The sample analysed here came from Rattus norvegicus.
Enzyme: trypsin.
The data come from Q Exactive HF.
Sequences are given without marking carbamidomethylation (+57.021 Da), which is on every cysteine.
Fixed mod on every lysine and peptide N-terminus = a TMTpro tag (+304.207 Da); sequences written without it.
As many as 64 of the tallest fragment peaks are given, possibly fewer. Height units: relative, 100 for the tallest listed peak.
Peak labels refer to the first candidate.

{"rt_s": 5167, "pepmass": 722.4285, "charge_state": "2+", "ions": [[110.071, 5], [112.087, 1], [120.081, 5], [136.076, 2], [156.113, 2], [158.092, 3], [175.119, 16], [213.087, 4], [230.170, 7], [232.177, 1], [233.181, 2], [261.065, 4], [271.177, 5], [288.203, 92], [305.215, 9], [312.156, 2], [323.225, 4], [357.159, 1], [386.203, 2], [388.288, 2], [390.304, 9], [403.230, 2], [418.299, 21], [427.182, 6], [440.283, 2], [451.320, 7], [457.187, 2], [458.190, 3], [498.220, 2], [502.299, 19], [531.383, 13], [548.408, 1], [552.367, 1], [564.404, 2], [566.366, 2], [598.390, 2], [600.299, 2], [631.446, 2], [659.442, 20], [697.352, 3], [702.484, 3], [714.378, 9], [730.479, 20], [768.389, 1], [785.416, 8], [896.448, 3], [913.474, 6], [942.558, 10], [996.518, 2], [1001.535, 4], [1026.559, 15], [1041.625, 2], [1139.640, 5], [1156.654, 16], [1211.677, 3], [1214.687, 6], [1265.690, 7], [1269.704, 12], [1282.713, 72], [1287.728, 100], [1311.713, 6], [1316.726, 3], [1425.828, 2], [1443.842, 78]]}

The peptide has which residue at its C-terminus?
Arginine (R)

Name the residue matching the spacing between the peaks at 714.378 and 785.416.
That is a gap of 71.038, so it matches alanine (A) (residue mass 71.037).

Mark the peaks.
175.119 = y(1), 288.203 = y(2), 403.230 = y(3), 502.299 = y(4), 714.378 = y(6), 785.416 = y(7), 913.474 = y(8), 1026.559 = y(9), 418.299 = b(1), 531.383 = b(2), 659.442 = b(3), 730.479 = b(4), 942.558 = b(6), 1041.625 = b(7), 1156.654 = b(8), 158.092 = y(1)-NH3, 271.177 = y(2)-NH3, 386.203 = y(3)-NH3, 600.299 = y(5)-NH3, 697.352 = y(6)-NH3, 768.389 = y(7)-NH3, 896.448 = y(8)-NH3, 390.304 = a(1), 631.446 = a(3), 702.484 = a(4), 1443.842 = prec, 213.087 = internal-PD, 312.156 = internal-PDV, 427.182 = internal-PDVD, 112.087 = R-NH3 immonium, 305.215 = whole tag

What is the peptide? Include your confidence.
LLQAPDVDLR (0.99)

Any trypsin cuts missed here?
No missed sites.

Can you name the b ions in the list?
b1, b2, b3, b4, b6, b7 and b8.

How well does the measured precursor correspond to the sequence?
The theoretical value, m/z 722.4282, yields a relative error of +0.5 ppm.

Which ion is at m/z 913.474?
What appears at m/z 913.474 is y(8), namely the last 8 residues (QAPDVDLR), charge 1+.